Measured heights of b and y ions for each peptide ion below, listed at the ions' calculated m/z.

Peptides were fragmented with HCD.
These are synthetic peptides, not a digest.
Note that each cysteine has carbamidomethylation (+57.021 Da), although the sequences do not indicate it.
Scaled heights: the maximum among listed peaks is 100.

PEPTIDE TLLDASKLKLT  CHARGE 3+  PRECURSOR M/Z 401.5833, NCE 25
120.066/6.0 [y1]|215.139/14.5 [b2]|233.150/4.5 [y2]|301.715/0.5 [y5(2+)]|328.223/0.4 [b3]|
345.231/1.2 [y6(2+)]|361.245/2.7 [y3]|380.750/12.5 [y7(2+)]|438.263/16.3 [y8(2+)]|443.250/0.8 [b4]|
474.329/2.9 [y4]|485.800/8.7 [b9(2+)]|494.806/100.0 [y9(2+)]|542.342/1.9 [b10(2+)]|551.348/20.1 [y10(2+)]|
602.424/2.6 [y5]|689.456/5.9 [y6]|760.493/9.0 [y7]|875.520/11.7 [y8]|988.604/0.7 [y9]

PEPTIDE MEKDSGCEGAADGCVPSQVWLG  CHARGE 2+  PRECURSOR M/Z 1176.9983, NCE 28
189.123/6.8 [y2]|261.090/7.5 [b2]|375.203/38.3 [y3]|389.185/8.1 [b3]|474.271/7.2 [y4]|
504.212/24.2 [b4]|591.244/13.9 [b5]|648.266/9.6 [b6]|734.760/4.6 [b14(2+)]|784.295/12.1 [b15(2+)]|
786.414/89.3 [y7]|808.296/19.7 [b7]|832.821/6.1 [b16(2+)]|876.337/19.7 [b17(2+)]|885.483/5.9 [y8]|
937.339/39.9 [b8]|940.366/13.8 [b18(2+)]|989.901/24.3 [b19(2+)]|994.360/13.3 [b9]|1065.398/41.0 [b10]|
1082.940/8.9 [b20(2+)]|1136.435/24.6 [b11]|1139.482/12.7 [b21(2+)]|1251.462/56.6 [b12]|1308.483/21.4 [b13]|
1468.514/24.2 [b14]|1567.582/100.0 [b15]|1762.752/4.3 [y17]|1879.726/7.1 [b18]|1978.794/8.3 [b19]

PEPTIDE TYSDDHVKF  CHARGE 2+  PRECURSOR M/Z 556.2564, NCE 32
166.086/15.5 [y1]|265.118/25.5 [b2]|294.181/16.4 [y2]|393.250/4.6 [y3]|424.201/8.1 [y7(2+)]|
505.733/9.9 [y8(2+)]|530.309/11.3 [y4]|645.336/12.3 [y5]|719.263/6.6 [b6]|760.362/11.6 [y6]|
818.332/4.9 [b7]|847.394/100.0 [y7]|946.427/2.2 [b8]|1010.458/9.5 [y8]